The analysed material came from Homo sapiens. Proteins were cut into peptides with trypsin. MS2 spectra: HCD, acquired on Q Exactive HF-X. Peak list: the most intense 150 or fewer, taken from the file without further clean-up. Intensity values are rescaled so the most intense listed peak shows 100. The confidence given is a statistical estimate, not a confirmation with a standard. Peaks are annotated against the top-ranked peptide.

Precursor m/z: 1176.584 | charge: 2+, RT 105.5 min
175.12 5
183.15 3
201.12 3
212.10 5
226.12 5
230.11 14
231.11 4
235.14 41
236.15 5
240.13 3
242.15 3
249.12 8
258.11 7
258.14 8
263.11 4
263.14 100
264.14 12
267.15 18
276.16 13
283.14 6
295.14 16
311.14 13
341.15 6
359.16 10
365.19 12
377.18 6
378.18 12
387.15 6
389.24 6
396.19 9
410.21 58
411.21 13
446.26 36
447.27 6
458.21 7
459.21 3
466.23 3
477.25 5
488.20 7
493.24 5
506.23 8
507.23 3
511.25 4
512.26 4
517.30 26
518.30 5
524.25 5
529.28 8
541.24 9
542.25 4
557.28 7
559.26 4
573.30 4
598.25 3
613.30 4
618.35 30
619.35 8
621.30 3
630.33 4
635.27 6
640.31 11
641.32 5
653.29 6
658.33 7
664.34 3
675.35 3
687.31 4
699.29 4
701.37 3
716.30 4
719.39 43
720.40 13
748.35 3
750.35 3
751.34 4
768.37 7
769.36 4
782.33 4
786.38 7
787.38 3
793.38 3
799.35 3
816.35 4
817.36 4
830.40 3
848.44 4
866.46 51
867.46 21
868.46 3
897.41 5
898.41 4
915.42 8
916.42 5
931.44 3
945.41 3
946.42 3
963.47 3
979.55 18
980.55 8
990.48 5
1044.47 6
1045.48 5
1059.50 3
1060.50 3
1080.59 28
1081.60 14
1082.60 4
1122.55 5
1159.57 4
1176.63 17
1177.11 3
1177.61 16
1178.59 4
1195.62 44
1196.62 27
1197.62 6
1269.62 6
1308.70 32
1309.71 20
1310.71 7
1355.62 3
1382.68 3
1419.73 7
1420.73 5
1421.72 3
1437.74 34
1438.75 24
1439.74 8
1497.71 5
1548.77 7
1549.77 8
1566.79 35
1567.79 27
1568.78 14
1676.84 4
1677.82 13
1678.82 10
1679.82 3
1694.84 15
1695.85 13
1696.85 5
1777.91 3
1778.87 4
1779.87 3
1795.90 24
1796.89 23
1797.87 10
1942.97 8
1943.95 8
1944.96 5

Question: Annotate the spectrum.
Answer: 212.10 int. TQ-H2O, 230.11 int. TQ, 231.11 int. FT-H2O, 235.14 a_2, 236.15 a_2+i, 242.15 int. AGL, 249.12 int. FT, 258.11 int. QE, 258.14 y_2-H2O, 263.14 b_2, 264.14 b_2+i, 267.15 int. FF-CO, 276.16 y_2, 283.14 int. YF-CO, 295.14 int. FF, 311.14 int. YF, 377.18 int. FTQ, 378.18 int. FFT-H2O, 387.15 int. QEE, 389.24 y_3, 396.19 int. FFT, 410.21 b_3, 411.21 b_3+i, 446.26 y_4, 447.27 y_4+i, 458.21 int. YFF, 459.21 int. YFF+i, 488.20 int. TQEE, 506.23 int. FTQE, 507.23 int. FTQE+i, 517.30 y_5, 518.30 y_5+i, 524.25 int. FFTQ, 529.28 a_4, 557.28 b_4, 559.26 int. YFFT, 618.35 y_6, 619.35 y_6+i, 630.33 a_5, 640.31 b_5-H2O, 641.32 b_5-H2O+i, 658.33 b_5, 719.39 y_7, 720.40 y_7+i, 768.37 b_6-H2O, 769.36 b_6-NH3, 786.38 b_6, 787.38 b_6+i, 848.44 y_8-H2O, 866.46 y_8, 867.46 y_8+i, 868.46 y_8+2i, 897.41 b_7-H2O, 898.41 b_7-H2O+i, 915.42 b_7, 916.42 b_7+i, 963.47 y_17-NH3²⁺, 979.55 y_9, 980.55 y_9+i, 1044.47 b_8, 1045.48 b_8+i, 1080.59 y_10, 1081.60 y_10+i, 1082.60 y_10+2i, 1178.59 y_11-NH3, 1195.62 y_11, 1196.62 y_11+i, 1197.62 y_11+2i, 1308.70 y_12, 1309.71 y_12+i, 1310.71 y_12+2i, 1355.62 b_11-H2O, 1419.73 y_13-H2O, 1420.73 y_13-H2O+i, 1437.74 y_13, 1438.75 y_13+i, 1439.74 y_13+2i, 1548.77 y_14-H2O, 1549.77 y_14-NH3, 1566.79 y_14, 1567.79 y_14+i, 1568.78 y_14+2i, 1676.84 y_15-H2O, 1677.82 y_15-NH3, 1678.82 y_15-NH3+i, 1679.82 y_15-NH3+2i, 1694.84 y_15, 1695.85 y_15+i, 1696.85 y_15+2i, 1778.87 y_16-NH3, 1779.87 y_16-NH3+i, 1795.90 y_16, 1796.89 y_16+i, 1942.97 y_17

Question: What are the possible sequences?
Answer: VYFFTQEELDTLFTTAGLEK (0.99)

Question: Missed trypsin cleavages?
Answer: None were missed.

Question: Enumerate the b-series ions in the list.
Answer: b2, b3, b4, b5, b6, b7 and b8.